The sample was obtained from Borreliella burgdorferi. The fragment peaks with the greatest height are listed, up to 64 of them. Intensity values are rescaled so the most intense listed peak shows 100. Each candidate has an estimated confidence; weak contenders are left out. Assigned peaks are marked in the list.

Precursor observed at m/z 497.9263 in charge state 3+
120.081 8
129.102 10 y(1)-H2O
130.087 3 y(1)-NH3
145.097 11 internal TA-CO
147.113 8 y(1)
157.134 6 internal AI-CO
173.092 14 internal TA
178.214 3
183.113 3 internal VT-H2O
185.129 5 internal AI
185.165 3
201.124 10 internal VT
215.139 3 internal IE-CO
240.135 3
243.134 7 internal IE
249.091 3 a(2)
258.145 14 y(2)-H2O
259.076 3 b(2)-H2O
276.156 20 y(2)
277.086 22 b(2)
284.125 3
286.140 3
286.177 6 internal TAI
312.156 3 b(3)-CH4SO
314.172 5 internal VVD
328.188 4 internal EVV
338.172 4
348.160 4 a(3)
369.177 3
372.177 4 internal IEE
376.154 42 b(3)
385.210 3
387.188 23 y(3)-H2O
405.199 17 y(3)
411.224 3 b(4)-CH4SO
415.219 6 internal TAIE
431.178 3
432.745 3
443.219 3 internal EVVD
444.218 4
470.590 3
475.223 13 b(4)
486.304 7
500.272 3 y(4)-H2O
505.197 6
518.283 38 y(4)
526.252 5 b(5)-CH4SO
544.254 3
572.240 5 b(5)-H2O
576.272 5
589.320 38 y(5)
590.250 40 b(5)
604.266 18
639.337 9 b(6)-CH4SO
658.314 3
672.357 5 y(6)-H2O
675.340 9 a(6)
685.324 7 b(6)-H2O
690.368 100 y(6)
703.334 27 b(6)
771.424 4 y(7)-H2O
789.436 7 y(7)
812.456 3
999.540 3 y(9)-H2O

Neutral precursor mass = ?
From (m/z − 1.00728) × 3 we get 1490.757 Da.

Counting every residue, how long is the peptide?
It contains 13 residues.

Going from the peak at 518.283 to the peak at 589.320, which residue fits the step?
The distance between the peaks is 71.037, which fits the residue mass of alanine (A), 71.037.

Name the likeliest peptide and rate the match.
M(ox)EVVDLVTAIEEK - 0.99

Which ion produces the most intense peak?
Ion y(6) is the peak at m/z 690.368: the last 6 residues (TAIEEK), charge 1+.

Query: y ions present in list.
y1, y2, y3, y4, y5, y6 and y7.

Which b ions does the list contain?
b2, b3, b4, b5 and b6.

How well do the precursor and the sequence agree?
Against the calculated m/z of 497.9252, the error is +2.2 ppm.